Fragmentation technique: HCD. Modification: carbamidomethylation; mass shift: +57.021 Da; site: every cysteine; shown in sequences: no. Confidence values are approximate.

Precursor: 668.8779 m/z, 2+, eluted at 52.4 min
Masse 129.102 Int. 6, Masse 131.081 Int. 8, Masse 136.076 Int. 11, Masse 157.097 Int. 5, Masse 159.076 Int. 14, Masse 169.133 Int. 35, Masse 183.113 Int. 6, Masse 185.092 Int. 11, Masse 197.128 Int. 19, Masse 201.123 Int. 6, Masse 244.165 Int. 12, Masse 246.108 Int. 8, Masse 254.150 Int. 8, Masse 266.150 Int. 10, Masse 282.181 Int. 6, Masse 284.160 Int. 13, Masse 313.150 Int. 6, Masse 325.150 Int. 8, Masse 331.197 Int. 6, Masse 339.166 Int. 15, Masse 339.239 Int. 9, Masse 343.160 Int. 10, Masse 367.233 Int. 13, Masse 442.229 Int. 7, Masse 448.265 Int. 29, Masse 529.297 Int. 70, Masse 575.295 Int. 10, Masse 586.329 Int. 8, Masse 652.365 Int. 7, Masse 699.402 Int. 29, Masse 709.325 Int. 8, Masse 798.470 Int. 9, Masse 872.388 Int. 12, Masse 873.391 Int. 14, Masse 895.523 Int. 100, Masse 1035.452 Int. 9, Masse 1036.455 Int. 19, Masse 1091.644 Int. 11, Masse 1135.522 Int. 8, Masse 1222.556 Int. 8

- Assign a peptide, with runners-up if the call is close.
  SASPVPVGIPTSPK (confidence 0.99)

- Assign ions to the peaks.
  129.10 = y1-18 | 131.08 = a2 | 157.10 = VG internal | 159.08 = b2 | 169.13 = PV-28 internal | 185.09 = SP internal | 197.13 = PV internal | 244.17 = y2 | 246.11 = b3 | 254.15 = PVG internal | 266.15 = SPV-18 internal | 284.16 = SPV internal | 325.15 = b4-18 | 331.20 = y3 | 343.16 = b4 | 367.23 = PVGI internal | 442.23 = b5 | 448.27 = y9^2+ | 529.30 = y5 | 699.40 = y7 | 798.47 = y8 | 895.52 = y9 | 1091.64 = y11

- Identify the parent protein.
  Synaptopodin-2 (SYNPO2, Q9UMS6), residues 1045 to 1058.

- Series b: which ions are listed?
  b2, b3, b4 and b5.

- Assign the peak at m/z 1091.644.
  Ion: y11. m/z: 1091.644. Corresponds to the last 11 residues (PVPVGIPTSPK), charge 1+.